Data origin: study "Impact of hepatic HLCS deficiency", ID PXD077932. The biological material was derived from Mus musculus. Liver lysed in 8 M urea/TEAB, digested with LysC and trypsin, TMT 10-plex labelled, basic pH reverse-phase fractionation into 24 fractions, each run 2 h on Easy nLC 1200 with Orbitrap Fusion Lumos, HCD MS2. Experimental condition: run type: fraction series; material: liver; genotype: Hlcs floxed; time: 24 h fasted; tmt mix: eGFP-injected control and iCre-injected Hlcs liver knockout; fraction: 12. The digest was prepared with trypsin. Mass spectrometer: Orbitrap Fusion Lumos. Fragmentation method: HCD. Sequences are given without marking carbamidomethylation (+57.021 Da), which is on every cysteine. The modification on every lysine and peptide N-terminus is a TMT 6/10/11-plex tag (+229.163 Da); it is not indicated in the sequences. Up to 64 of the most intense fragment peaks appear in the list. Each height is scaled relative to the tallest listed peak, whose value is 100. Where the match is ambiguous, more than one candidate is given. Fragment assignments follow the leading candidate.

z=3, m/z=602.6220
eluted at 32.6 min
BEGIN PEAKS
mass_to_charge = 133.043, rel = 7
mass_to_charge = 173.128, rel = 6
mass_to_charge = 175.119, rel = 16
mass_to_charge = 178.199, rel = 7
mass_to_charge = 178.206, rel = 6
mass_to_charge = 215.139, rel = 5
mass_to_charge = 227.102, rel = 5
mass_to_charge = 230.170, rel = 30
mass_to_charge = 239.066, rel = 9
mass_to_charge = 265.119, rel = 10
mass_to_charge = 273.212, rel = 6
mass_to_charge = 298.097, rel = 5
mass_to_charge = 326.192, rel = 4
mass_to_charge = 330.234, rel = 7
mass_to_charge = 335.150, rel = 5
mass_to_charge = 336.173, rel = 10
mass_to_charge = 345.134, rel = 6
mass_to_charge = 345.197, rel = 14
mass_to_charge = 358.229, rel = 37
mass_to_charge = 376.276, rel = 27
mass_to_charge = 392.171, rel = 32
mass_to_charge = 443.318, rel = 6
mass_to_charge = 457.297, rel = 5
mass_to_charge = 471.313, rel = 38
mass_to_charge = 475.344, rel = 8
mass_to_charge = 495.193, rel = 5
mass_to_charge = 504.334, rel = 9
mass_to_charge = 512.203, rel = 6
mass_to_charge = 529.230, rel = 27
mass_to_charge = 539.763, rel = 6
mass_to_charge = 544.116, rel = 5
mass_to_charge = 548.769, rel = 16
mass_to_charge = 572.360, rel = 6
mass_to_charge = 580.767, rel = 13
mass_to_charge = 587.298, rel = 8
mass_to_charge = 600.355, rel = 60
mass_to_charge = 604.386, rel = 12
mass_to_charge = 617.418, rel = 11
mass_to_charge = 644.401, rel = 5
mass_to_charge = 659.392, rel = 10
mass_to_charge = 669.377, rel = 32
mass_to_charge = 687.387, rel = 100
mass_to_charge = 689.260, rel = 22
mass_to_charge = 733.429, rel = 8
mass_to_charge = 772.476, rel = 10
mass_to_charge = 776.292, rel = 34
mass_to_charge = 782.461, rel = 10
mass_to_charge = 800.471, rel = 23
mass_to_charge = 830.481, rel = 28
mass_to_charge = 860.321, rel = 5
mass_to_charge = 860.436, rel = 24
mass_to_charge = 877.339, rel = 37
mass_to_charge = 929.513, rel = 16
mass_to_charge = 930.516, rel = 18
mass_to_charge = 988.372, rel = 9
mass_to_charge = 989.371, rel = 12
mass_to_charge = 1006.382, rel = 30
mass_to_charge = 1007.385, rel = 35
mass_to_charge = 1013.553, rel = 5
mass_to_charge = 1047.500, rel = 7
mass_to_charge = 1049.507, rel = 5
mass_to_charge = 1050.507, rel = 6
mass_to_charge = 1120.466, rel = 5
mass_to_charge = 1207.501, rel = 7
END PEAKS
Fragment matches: 175.119 is y1 +R, 335.150 is y2 +C, 392.171 is y3 +G, 529.230 is y4 +H, 265.119 is y4(2+), 689.260 is y5 +C, 345.134 is y5(2+), 776.292 is y6 +S, 877.339 is y7 +T, 1006.382 is y8 +E, 358.229 is b1 +Q, 471.313 is b2 +I, 600.355 is b3 +E, 687.387 is b4 +S, 800.471 is b5 +I, 929.513 is b6 +E, 512.203 is y4-17, 860.321 is y7-17, 988.372 is y8-18, 669.377 is b4-18, 782.461 is b5-18, 330.234 is a1, 443.318 is a2, 572.360 is a3, 659.392 is a4, 772.476 is a5, 298.097 is CH internal, 133.043 is immonium C(cam), 230.170 is whole tag, 930.516 is b6+i, 1007.385 is y8+i
Candidates:
- QIESIETSCHGCR (near certain)
PTMs: only the fixed ones
Calculated monoisotopic mass: 1804.8399 Da
Precursor error: +2.4 ppm
Matched intensity: 69%
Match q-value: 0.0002
Order taken from the database: none